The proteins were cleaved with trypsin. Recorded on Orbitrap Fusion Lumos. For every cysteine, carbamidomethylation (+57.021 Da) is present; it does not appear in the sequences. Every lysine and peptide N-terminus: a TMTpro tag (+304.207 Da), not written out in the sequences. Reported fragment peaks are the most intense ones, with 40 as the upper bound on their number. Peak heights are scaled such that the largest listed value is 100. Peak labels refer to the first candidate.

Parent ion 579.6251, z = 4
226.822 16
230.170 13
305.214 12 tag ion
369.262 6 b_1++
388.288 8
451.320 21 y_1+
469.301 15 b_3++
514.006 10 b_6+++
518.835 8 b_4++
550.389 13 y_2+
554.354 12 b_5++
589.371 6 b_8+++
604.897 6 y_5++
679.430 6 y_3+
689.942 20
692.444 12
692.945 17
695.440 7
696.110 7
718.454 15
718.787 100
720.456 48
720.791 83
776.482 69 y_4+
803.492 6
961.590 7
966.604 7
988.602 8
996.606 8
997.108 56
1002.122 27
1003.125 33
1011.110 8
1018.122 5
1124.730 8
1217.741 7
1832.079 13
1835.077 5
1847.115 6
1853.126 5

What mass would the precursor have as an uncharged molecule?
The value is 2314.471 Da, the product of (m/z − 1.00728) and 4.

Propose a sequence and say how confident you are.
KAEVAKPEVK
How sure: secure